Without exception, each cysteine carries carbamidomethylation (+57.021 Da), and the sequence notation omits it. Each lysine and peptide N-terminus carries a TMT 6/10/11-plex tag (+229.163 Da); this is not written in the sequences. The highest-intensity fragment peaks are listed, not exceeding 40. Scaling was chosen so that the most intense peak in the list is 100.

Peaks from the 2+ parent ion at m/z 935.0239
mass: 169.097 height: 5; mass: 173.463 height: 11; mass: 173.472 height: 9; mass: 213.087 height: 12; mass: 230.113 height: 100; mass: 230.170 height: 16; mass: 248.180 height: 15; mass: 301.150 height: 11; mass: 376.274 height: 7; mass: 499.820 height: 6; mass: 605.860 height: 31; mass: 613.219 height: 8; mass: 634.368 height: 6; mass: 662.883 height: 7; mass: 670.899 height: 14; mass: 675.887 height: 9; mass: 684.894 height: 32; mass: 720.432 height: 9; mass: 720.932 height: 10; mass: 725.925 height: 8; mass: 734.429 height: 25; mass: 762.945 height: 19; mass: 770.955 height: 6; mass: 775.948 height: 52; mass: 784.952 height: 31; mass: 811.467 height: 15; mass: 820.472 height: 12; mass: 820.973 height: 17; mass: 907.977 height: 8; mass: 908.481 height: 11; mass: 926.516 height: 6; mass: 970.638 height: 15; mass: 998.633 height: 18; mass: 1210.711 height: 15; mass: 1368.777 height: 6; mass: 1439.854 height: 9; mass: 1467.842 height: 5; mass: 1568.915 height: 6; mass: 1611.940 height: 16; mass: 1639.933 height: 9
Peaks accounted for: {"169.10": "int PA", "213.09": "y2-NH3+", "230.11": "y2+", "230.17": "intact tag", "301.15": "y3+", "605.86": "b9++", "634.37": "b10++", "675.89": "b11-H2O++", "684.89": "b11++", "734.43": "b12++", "775.95": "b13-H2O++", "784.95": "b13++", "811.47": "b14-H2O++", "820.47": "b14++", "820.97": "b14++ M+1", "926.52": "parent-NH3++", "970.64": "a7+", "998.63": "b7+", "1210.71": "b9+", "1368.78": "b11+", "1439.85": "a12+", "1467.84": "b12+", "1611.94": "a14+", "1639.93": "b14+"}
Candidates:
- AIRPAFIPDGTVTAPN | probable, 90%
Modifications: only the fixed ones
Theoretical neutral mass: 1868.0359 Da
Cleavages seen: 7 of 15
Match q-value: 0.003
Species: Chaetomium thermophilum
Precursor neutral mass: 1868.033 Da
Cleavage: one end was not made by the enzyme
Residues whose order the peaks leave open: A1-I7, P8-D9, P15-N16

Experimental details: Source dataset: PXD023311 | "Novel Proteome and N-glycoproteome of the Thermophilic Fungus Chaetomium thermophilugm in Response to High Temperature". The sample material stems from Thermochaetoides thermophila. Protease for the digest: trypsin. Instrument = Q Exactive Plus; fragmentation = HCD.